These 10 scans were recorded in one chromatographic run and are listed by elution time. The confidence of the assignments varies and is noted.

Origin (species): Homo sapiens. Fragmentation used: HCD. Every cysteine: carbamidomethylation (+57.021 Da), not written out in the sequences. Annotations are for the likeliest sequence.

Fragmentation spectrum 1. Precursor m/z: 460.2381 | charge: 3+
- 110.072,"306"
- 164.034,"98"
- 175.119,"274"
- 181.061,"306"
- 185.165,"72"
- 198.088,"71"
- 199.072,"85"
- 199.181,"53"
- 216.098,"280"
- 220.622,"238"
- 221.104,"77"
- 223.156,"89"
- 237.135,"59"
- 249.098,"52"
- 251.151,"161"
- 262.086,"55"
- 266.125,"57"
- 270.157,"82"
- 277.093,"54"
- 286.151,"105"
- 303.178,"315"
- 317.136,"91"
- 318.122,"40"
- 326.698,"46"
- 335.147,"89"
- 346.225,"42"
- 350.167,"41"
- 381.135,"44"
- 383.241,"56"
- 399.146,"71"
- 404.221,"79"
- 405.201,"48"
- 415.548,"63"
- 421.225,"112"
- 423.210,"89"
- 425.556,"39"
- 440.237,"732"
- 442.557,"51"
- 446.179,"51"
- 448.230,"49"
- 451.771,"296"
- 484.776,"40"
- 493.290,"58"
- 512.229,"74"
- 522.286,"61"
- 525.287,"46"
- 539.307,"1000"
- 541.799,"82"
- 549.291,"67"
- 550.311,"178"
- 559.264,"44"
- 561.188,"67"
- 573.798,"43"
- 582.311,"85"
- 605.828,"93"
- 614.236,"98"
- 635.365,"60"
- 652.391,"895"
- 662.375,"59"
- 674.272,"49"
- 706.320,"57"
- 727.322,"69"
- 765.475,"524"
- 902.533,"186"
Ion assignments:
y1 +R: 175.119
y2 +Q: 303.178
y3 +H: 440.237
y3^2+: 220.622
y4 +V: 539.307
y4^2+: 270.157
y5 +I: 652.391
y5^2+: 326.698
y6 +L: 765.475
y6^2+: 383.241
y7 +H: 902.533
y7^2+: 451.771
y8^2+ +M[Oxidation]: 525.287
y9^2+ +N: 582.311
b2 +SQ: 216.098
b5 +NM[Oxidation]H: 614.236
b6 +L: 727.322
y2-NH3: 286.151
y3-NH3: 423.210
y5-NH3: 635.365
y8-CH4SO^2+: 493.290
y9-CH4SO^2+: 550.311
y9-NH3^2+: 573.798
b2-H2O: 198.088
b2-NH3: 199.072
internal HL-CO: 223.156
internal VH: 237.135
internal HL: 251.151
internal NM[Oxidation]: 262.086
internal HQ: 266.125
internal NM[Oxidation]H: 399.146
internal NM[Oxidation]HL: 512.229
Imm-H: 110.072
Candidates, best first:
1. SQNM[Oxidation]HLIVHQR, probability 99%
Mass error: -0.8 ppm; Organism: Homo sapiens

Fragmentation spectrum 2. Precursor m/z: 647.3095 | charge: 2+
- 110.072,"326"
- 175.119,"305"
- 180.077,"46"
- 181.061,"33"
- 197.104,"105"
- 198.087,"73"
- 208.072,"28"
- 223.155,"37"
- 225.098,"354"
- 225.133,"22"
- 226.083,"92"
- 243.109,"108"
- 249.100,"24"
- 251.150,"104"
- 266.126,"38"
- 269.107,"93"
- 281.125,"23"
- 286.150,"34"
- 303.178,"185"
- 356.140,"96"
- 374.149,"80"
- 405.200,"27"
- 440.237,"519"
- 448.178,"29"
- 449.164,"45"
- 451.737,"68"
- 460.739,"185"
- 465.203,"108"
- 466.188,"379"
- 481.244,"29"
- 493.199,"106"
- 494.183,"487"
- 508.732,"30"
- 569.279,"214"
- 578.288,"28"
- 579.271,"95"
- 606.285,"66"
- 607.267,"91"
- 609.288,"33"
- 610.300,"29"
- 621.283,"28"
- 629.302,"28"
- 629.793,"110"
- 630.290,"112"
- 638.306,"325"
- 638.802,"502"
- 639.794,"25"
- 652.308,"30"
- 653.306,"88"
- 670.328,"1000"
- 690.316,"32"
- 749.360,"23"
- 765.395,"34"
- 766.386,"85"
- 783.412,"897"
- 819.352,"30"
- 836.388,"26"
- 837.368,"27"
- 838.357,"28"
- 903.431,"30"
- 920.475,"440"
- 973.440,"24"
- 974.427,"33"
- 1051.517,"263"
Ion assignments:
y1 +R: 175.119
y2 +Q: 303.178
y3 +H: 440.237
y4 +E: 569.279
y5 +T: 670.328
y6 +L: 783.412
y7 +H: 920.475
y7^2+: 460.739
y8 +M: 1051.517
b2 +QN: 243.109
b3 +M: 374.149
y2-NH3: 286.150
y5-NH3: 653.306
y6-H2O: 765.395
y6-NH3: 766.386
y7-H2O^2+: 451.737
b2-H2O: 225.098
b2-NH3: 226.083
b3-H2O: 356.140
b4-H2O: 493.199
b4-NH3: 494.183
b5-H2O: 606.285
b5-NH3: 607.267
b8-H2O: 973.440
p-H2O^2+: 638.306
p-NH3^2+: 638.802
internal HL-CO: 223.155
internal HL: 251.150
internal HQ: 266.126
internal MH: 269.107
internal HLTE: 481.244
Imm-H: 110.072
Candidates, best first:
1. QNMHLTEHQR, probability 99%
Mass error: +0.0 ppm; Organism: Homo sapiens

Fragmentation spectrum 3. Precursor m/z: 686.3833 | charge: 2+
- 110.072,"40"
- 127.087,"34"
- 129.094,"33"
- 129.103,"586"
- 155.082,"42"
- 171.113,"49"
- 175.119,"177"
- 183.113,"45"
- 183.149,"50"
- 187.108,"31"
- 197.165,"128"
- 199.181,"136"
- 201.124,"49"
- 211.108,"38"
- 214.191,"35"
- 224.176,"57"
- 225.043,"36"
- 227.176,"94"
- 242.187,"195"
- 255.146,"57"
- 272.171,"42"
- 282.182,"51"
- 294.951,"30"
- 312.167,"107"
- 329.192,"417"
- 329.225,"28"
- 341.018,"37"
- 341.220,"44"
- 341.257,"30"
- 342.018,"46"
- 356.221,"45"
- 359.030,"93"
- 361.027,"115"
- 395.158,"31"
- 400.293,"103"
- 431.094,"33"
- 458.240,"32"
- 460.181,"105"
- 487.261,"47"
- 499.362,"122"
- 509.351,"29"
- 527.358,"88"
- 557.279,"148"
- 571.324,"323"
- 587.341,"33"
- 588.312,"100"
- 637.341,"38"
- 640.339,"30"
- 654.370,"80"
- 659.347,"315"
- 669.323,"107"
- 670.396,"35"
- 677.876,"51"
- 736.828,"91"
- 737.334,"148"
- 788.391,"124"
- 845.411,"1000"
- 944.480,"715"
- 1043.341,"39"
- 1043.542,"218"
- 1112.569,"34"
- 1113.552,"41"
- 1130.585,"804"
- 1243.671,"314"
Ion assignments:
y1 +R: 175.119
y5: 487.261
y6 +T: 588.312
y7 +A: 659.347
y8 +E: 788.391
y9 +G: 845.411
y10 +V: 944.480
y11 +V: 1043.542
y12 +S: 1130.585
y13 +L: 1243.671
b2 +KL: 242.187
b3 +S: 329.225
b5 +VV: 527.358
y12-H2O: 1112.569
y12-NH3: 1113.552
y12-NH3^2+: 557.279
b2-H2O: 224.176
b5-H2O: 509.351
a2: 214.191
a5: 499.362
p-NH3^2+: 677.876
internal GP-CO: 127.087
internal GP: 155.082
internal LS-H2O: 183.113
internal SV: 187.108
internal LS: 201.124
Candidates, best first:
1. KLSVVGEATGGPTR, probability 95%
Mass error: +0.2 ppm; Organism: Homo sapiens

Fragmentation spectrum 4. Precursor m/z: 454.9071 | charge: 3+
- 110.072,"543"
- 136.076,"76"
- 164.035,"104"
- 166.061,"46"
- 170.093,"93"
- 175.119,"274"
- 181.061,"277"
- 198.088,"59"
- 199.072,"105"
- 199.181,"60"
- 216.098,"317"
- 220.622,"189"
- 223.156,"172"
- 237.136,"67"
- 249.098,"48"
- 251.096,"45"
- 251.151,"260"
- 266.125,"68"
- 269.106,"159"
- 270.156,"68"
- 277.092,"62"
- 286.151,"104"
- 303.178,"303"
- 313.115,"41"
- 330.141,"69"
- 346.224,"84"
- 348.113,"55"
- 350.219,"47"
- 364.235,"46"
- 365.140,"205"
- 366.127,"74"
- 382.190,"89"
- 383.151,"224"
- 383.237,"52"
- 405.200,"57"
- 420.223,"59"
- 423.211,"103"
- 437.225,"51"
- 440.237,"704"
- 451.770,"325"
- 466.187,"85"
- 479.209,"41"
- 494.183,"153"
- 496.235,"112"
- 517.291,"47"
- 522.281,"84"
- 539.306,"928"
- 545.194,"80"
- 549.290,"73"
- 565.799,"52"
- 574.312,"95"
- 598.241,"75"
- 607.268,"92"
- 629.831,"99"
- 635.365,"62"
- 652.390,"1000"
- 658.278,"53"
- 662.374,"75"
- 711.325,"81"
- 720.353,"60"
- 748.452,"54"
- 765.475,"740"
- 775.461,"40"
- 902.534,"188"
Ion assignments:
y1 +R: 175.119
y2 +Q: 303.178
y3 +H: 440.237
y3^2+: 220.622
y4 +V: 539.306
y4^2+: 270.156
y5 +I: 652.390
y6 +L: 765.475
y6^2+: 383.237
y7 +H: 902.534
y7^2+: 451.770
y8^2+ +M: 517.291
y9^2+ +N: 574.312
b2 +SQ: 216.098
b3 +N: 330.141
b5 +MH: 598.241
b6 +L: 711.325
y2-NH3: 286.151
y3-NH3: 423.211
y4-NH3: 522.281
y5-NH3: 635.365
y6-NH3: 748.452
y9-NH3^2+: 565.799
y10-NH3^2+: 629.831
b2-H2O: 198.088
b2-NH3: 199.072
b3-NH3: 313.115
internal HL-CO: 223.156
internal VH: 237.136
internal HL: 251.151
internal HQ: 266.125
internal MH: 269.106
internal IVH: 350.219
internal HLI: 364.235
internal MHL: 382.190
internal NMH: 383.151
internal NMHL: 496.235
Imm-H: 110.072
Candidates, best first:
1. SQNMHLIVHQR, probability 99%
Mass error: +0.6 ppm; Organism: Homo sapiens

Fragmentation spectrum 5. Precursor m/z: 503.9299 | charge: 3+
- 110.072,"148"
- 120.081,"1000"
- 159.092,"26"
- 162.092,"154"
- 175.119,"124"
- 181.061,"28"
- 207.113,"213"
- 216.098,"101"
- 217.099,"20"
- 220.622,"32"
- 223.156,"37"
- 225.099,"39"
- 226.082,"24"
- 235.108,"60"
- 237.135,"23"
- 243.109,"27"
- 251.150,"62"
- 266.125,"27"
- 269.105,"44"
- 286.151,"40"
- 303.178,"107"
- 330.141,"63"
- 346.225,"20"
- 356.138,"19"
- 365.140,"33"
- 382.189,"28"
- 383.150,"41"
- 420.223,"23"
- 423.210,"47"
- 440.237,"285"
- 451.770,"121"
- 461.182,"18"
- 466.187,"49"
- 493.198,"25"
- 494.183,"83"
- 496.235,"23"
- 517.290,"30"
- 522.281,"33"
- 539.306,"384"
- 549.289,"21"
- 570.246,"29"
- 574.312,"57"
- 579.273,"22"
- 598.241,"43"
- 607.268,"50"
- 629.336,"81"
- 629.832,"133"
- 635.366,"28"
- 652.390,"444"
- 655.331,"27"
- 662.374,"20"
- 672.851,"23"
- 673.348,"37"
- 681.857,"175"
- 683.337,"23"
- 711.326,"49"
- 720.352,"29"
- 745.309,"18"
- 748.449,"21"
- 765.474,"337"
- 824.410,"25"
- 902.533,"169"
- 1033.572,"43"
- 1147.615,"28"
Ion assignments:
y1 +R: 175.119
y2 +Q: 303.178
y3 +H: 440.237
y3^2+: 220.622
y4 +V: 539.306
y5 +I: 652.390
y6 +L: 765.474
y7 +H: 902.533
y7^2+: 451.770
y8 +M: 1033.572
y8^2+: 517.290
y9 +N: 1147.615
y9^2+: 574.312
y11^2+ +SQ: 681.857
b2 +FS: 235.108
b6: 745.309
y2-NH3: 286.151
y3-NH3: 423.210
y4-NH3: 522.281
y5-NH3: 635.366
y6-NH3: 748.449
y10-NH3^2+: 629.832
y11-H2O^2+: 672.851
y11-NH3^2+: 673.348
b2-H2O: 217.099
a2: 207.113
internal SQ: 216.098
internal HL-CO: 223.156
internal VH: 237.135
internal QN: 243.109
internal HL: 251.150
internal HQ: 266.125
internal MH: 269.105
internal SQN: 330.141
internal MHL: 382.189
internal NMH: 383.150
internal SQNM: 461.182
internal NMHL: 496.235
Imm-H: 110.072
Imm-F: 120.081
Candidates, best first:
1. FSQNMHLIVHQR, probability 99%
Mass error: +0.5 ppm; Organism: Homo sapiens

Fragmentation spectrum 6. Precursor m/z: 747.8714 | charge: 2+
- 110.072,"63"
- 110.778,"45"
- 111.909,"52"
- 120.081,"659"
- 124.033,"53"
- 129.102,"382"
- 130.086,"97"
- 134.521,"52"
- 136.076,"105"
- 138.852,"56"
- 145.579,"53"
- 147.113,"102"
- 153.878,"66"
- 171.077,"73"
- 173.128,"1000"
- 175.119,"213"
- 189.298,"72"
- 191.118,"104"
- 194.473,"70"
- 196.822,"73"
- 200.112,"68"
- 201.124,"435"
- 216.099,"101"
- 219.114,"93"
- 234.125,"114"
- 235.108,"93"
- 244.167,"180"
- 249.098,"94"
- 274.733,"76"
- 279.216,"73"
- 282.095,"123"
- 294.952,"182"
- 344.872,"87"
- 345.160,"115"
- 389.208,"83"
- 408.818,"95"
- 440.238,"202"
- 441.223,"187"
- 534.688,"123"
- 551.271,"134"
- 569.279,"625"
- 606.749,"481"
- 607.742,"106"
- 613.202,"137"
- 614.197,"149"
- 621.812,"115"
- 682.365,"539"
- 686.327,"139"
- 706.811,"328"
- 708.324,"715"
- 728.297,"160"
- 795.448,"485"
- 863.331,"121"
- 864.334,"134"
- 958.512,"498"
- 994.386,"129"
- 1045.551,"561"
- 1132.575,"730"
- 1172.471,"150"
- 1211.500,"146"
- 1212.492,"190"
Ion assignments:
y1 +R: 175.119
y3 +HQ: 440.238
y4 +Q[Deamidated]: 569.279
y5 +I: 682.365
y6 +L: 795.448
y7 +Y: 958.512
y8 +S: 1045.551
y9 +S: 1132.575
b2 +FS: 235.108
y4-H2O: 551.271
y10-H2O^2+: 621.812
b3-H2O: 345.160
Imm-H: 110.072
Imm-F: 120.081
Imm-Y: 136.076
Candidates, best first:
1. FSQSSYLIQ[Deamidated]HQR, probability 60%
2. FSQSSYLIQHQ[Deamidated]R, probability 40%
Positional isomers that this scan does not fully resolve.
Organism: Homo sapiens

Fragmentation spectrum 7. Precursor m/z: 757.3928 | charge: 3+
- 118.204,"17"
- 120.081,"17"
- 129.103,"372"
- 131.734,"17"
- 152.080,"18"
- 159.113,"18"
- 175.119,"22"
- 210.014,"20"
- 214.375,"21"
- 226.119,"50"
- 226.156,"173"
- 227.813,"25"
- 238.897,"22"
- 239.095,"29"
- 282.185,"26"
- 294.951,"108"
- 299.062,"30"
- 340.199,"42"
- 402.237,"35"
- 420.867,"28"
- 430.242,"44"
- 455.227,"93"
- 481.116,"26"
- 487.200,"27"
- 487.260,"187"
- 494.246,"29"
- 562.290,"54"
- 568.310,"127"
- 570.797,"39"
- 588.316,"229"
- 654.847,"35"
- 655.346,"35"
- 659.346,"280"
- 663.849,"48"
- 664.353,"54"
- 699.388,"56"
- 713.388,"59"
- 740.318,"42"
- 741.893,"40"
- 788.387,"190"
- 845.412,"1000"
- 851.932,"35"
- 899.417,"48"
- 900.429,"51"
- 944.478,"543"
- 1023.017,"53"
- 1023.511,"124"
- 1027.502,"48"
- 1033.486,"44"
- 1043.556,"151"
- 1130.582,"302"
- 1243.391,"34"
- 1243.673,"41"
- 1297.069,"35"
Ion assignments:
y1 +R: 175.119
y4 +GPT: 430.242
y5 +G: 487.260
y6 +T: 588.316
y7 +A: 659.346
y8 +E: 788.387
y9 +G: 845.412
y10 +V: 944.478
y11 +V: 1043.556
y12 +S: 1130.582
y13 +L: 1243.673
y17^2+: 851.932
y20^2+ +NDI: 1023.017
b2 +PK: 226.156
b3 +N: 340.199
b4 +D: 455.227
b5 +I: 568.310
b6 +S: 655.346
b8 +ED: 899.417
b9 +K: 1027.502
b10^2+ +L: 570.797
b12^2+ +SV: 663.849
b13^2+ +V: 713.388
b14^2+ +G: 741.893
b10-NH3^2+: 562.290
b12-H2O^2+: 654.847
b12^2+ M+1: 664.353
y20^2+ M+1: 1023.511
Candidates, best first:
1. PKNDISEDKLSVVGEATGGPTR, probability 99%
Mass error: +0.7 ppm; Organism: Homo sapiens

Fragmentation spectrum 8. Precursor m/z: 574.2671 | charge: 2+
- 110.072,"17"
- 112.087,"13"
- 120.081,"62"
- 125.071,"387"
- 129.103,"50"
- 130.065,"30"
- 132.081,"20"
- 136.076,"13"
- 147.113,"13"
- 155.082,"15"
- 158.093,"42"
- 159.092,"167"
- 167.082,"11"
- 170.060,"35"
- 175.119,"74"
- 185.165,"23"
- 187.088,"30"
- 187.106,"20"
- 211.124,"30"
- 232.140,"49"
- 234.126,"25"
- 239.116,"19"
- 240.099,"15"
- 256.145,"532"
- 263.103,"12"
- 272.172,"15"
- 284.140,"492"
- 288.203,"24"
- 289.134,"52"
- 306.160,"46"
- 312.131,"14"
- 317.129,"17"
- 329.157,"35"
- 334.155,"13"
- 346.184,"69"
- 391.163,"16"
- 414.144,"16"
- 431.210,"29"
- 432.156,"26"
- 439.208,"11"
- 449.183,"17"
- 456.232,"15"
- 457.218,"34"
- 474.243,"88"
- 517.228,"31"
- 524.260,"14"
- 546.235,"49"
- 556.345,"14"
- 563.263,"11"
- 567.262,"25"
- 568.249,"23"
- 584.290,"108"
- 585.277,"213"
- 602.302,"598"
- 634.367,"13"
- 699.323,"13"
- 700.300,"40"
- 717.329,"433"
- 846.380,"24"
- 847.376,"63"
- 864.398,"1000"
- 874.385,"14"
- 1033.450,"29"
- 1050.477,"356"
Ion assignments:
y1 +R: 175.119
y2 +G: 232.140
y3 +N: 346.184
y4 +Q: 474.243
y5 +Q: 602.302
y6 +D: 717.329
y7 +F: 864.398
y8 +W: 1050.477
b2 +PW: 284.140
b3 +F: 431.210
b4 +D: 546.235
y1-NH3: 158.093
y3-NH3: 329.157
y4-H2O: 456.232
y4-NH3: 457.218
y5-NH3: 585.277
y6-H2O: 699.323
y6-NH3: 700.300
y7-H2O: 846.380
y7-NH3: 847.376
y8-NH3: 1033.450
y8-NH3^2+: 517.228
a2: 256.145
internal FD: 263.103
internal WF-CO: 306.160
internal WF: 334.155
internal FDQ: 391.163
internal WFD: 449.183
Imm-R-NH3: 112.087
Imm-F: 120.081
Imm-W: 159.092
Candidates, best first:
1. PWFDQQNGR, probability 99%
Mass error: -0.9 ppm; Organism: Homo sapiens

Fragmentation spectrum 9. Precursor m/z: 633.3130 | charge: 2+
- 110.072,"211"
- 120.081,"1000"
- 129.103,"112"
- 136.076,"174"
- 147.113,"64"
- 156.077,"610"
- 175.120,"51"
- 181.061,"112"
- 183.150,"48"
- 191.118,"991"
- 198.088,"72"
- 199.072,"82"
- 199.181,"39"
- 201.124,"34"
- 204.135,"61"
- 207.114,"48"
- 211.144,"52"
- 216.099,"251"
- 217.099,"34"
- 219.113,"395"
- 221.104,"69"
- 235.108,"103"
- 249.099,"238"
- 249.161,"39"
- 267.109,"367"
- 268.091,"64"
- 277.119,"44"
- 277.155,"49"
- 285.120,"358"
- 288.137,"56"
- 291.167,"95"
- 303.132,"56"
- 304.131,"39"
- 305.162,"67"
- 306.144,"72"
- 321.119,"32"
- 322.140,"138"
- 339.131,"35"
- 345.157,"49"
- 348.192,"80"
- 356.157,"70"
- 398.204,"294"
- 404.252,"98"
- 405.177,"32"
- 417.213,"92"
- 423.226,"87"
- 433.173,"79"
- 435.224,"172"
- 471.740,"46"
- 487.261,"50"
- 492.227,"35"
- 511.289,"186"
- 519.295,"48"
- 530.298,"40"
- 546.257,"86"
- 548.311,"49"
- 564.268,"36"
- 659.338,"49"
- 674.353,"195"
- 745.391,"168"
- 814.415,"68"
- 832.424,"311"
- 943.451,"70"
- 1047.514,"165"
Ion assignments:
y1 +H: 156.077
y2 +E: 285.120
y3 +I: 398.204
y4 +L: 511.289
y5 +Y: 674.353
y6 +A: 745.391
y7 +S: 832.424
y9 +SQ: 1047.514
b2 +AF: 219.113
b3 +S: 306.144
y2-H2O: 267.109
y7-H2O: 814.415
y8-NH3: 943.451
y8-H2O^2+: 471.740
b3-H2O: 288.137
a2: 191.118
internal SQ-H2O: 198.088
internal FS-CO: 207.114
internal SQ: 216.099
internal FS-H2O: 217.099
internal FS: 235.108
internal YL-CO: 249.161
internal YL: 277.155
internal SQS: 303.132
internal SAY-H2O: 304.131
internal SAY: 322.140
internal AYL: 348.192
internal SAYL: 435.224
Imm-H: 110.072
Imm-F: 120.081
Imm-Y: 136.076
Candidates, best first:
1. AFSQSAYLIEH, probability 99%
Mass error: +2.1 ppm

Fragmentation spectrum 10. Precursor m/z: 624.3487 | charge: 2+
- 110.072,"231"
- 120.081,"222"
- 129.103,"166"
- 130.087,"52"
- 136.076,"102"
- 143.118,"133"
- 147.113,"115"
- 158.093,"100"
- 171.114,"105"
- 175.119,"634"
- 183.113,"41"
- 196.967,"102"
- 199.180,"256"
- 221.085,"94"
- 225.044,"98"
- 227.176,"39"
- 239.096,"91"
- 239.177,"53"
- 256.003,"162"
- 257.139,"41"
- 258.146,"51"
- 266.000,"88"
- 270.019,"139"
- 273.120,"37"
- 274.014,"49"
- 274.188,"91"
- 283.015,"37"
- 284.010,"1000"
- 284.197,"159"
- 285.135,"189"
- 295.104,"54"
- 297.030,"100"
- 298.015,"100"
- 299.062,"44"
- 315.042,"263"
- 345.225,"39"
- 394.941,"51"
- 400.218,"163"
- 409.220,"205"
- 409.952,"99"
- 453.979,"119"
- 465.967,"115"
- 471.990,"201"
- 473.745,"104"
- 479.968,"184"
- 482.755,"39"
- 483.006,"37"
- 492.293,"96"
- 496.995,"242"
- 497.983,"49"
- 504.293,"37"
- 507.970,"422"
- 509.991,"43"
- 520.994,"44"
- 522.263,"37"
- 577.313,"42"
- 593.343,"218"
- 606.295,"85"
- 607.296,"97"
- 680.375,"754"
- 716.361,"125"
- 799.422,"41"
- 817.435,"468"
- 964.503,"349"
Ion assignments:
y1 +R: 175.119
y3 +IG: 345.225
y4 +F: 492.293
y5 +T: 593.343
y6 +S: 680.375
y7 +H: 817.435
y7^2+: 409.220
y8 +F: 964.503
y8^2+: 482.755
b2 +GL: 171.114
b3 +I: 284.197
y1-NH3: 158.093
y7-H2O: 799.422
y7-H2O^2+: 400.218
y8-H2O^2+: 473.745
a2: 143.118
internal LI-CO: 199.180
internal LI: 227.176
internal FH-CO: 257.139
internal FH: 285.135
Imm-H: 110.072
Imm-F: 120.081
Candidates, best first:
1. GLIFHSTFIGR, probability 99%
Mass error: +0.5 ppm; Organism: Homo sapiens